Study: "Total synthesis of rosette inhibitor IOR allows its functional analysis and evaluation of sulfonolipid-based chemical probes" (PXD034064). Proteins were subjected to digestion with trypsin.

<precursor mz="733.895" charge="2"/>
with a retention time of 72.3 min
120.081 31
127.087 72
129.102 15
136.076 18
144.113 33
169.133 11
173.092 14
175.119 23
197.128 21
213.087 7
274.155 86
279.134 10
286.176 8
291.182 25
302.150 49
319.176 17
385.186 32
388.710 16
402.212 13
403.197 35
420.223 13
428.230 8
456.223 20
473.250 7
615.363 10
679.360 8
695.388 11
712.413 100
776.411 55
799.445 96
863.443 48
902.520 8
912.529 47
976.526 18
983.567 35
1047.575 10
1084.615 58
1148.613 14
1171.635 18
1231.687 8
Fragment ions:
y1 +R: 175.119
y5: 679.360
y6 +P: 776.411
y6++: 388.710
y7 +S: 863.443
y8 +L: 976.526
y10 +TA: 1148.613
b2 +K(+43.01)F: 319.176
b3 +T: 420.223
y5-CH4SO: 615.363
y6-CH4SO: 712.413
y7-CH4SO: 799.445
y8-CH4SO: 912.529
y9-CH4SO: 983.567
y10-CH4SO: 1084.615
y11-CH4SO: 1231.687
b2-NH3: 302.150
b3-H2O: 402.212
b3-NH3: 403.197
b4-H2O: 473.250
a1: 144.113
a2: 291.182
internal TAL: 286.176
immonium F: 120.081
Shortlist:
1) K(+43.01)FTALSPPLFM(+15.99)R, 0.90
Mods: carbamylation on K1 and oxidation on M11
Elemental formula: C68H107N17O17S
Monoisotopic mass: 1465.7752 Da
Matched intensity: 68%
Measured neutral mass: 1465.775 Da